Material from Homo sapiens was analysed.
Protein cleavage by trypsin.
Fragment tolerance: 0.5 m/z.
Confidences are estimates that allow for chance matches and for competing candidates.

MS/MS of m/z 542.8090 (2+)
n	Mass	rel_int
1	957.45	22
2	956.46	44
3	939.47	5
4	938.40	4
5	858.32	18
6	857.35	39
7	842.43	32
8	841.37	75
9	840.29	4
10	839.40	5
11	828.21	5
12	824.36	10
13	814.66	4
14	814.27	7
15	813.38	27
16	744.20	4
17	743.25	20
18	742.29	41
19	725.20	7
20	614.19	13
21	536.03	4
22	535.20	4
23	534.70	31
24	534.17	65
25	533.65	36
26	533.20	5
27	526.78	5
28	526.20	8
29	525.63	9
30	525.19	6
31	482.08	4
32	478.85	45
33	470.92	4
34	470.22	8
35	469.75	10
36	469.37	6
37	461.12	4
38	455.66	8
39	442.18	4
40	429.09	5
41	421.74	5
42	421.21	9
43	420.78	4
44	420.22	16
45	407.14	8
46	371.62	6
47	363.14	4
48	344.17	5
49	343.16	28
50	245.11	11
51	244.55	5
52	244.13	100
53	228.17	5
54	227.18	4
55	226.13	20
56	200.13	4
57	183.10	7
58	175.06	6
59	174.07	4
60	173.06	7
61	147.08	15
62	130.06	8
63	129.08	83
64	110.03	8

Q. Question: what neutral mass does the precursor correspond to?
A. Neutral mass = 2 × (m/z − 1.00728) = 1083.603 Da.

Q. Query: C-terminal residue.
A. Lysine, written K.

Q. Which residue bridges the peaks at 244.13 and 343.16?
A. gap=99.03; residue=valine (V); residue mass=99.07

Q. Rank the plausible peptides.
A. KVNERDVPK
Confidence: high

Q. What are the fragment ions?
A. 147.08 y1 | 244.13 y2 | 343.16 y3 | 614.19 y5 | 857.35 y7 | 956.46 y8 | 478.85 y8^2 | 228.17 b2 | 742.29 b6 | 841.37 b7 | 129.08 y1-H2O | 226.13 y2-H2O | 839.40 y7-H2O | 420.22 y7-H2O^2 | 939.47 y8-NH3 | 824.36 b7-NH3 | 200.13 a2 | 813.38 a7 | 469.75 b8^2 or y8-H2O^2 | 534.17 precursor-H2O^2 | 842.43 b7+i | 858.32 y7+i | 957.45 y8+i

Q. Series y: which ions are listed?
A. y1, y2, y3, y5, y7 and y8.

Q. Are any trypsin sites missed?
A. 2, on the C-terminal side of K1 and R5.

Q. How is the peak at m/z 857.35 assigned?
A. m/z 857.35 is labelled y7, which refers to the last 7 residues (NERDVPK), charge 1+.